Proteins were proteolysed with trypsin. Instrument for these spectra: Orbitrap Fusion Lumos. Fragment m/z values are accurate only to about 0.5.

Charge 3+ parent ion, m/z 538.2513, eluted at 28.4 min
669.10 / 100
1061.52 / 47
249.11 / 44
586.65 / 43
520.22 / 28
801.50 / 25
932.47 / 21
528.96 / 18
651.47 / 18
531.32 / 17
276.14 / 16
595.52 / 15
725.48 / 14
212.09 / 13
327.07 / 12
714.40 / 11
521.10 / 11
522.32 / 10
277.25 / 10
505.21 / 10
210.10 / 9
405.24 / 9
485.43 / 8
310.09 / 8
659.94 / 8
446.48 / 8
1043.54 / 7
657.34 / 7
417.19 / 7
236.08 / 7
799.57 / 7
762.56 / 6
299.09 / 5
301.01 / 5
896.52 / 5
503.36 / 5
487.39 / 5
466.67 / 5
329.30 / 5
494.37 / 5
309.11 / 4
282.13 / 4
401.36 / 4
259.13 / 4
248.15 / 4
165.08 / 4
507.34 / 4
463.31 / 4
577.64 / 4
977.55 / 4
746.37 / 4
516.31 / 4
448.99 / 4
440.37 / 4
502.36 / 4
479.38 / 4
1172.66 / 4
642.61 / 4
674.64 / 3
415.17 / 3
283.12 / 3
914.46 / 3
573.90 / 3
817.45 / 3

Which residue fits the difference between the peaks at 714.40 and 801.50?
The interval measures 87.10 and matches serine (S), residue mass 87.03.

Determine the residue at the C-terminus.
Lysine, symbol K.

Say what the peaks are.
669.10 (y13^2+), 1061.52 (y11), 249.11 (a2), 520.22 (y6), 801.50 (y9), 932.47 (y10), 531.32 (y11^2+), 595.52 (y12^2+ or b11-H2O^2+), 714.40 (y8), 521.10 (y6 13C), 659.94 (y13-H2O^2+), 1043.54 (y11-H2O), 657.34 (y7), 503.36 (y6-NH3), 466.67 (y10^2+), 329.30 (y7^2+), 401.36 (y9^2+), 259.13 (b2-H2O), 463.31 (y5), 502.36 (y6-H2O), 914.46 (y10-H2O)

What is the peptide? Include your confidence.
YIFQEMSGHGGTTGK
Conf.: high, 99%

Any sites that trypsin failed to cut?
None were missed.

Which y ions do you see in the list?
y5, y6, y7, y8, y9, y10, y11 and y13.

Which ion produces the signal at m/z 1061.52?
You are looking at y11 at m/z 1061.52, which corresponds to the last 11 residues (EMSGHGGTTGK), charge 1+.

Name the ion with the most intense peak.
What appears at m/z 669.10 is y13^2+, namely the last 13 residues (FQEMSGHGGTTGK), charge 2+.